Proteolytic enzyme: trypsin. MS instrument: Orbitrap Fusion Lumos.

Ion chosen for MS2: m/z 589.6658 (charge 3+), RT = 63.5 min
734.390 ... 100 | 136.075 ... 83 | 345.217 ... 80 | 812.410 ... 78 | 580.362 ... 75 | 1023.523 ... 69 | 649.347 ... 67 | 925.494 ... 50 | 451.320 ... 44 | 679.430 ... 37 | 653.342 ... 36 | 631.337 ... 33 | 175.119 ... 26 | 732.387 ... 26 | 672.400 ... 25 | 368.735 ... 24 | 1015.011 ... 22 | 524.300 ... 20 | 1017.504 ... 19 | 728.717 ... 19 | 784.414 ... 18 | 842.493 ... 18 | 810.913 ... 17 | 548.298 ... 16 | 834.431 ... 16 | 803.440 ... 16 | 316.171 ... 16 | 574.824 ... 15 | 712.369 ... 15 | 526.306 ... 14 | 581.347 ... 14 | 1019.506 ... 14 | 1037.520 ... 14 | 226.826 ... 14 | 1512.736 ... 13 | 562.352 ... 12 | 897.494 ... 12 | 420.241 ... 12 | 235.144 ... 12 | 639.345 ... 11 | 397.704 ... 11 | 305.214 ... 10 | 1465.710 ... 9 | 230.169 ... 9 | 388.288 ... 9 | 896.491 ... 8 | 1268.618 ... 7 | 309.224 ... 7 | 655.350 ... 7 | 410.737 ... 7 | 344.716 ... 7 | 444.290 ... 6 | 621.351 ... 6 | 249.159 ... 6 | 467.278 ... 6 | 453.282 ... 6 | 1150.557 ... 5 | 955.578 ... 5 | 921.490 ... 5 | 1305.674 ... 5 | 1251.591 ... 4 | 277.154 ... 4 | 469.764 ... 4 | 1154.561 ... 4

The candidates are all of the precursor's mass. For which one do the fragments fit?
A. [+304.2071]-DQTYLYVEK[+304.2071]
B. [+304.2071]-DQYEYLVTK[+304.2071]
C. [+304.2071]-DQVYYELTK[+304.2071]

Which one? A, [+304.2071]-DQTYLYVEK[+304.2071].

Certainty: 99%
Ions assigned:
y1 451.320
y2 580.362
y3 679.430
y4 842.493
y5 955.578
b1 420.241
b2 548.298
b3 649.347
b4 812.410
b5 925.494
y2-H2O 562.352
b3-H2O 631.337
a3 621.351
a4 784.414
a5 897.494
Imm-Y 136.075
intact tag 305.214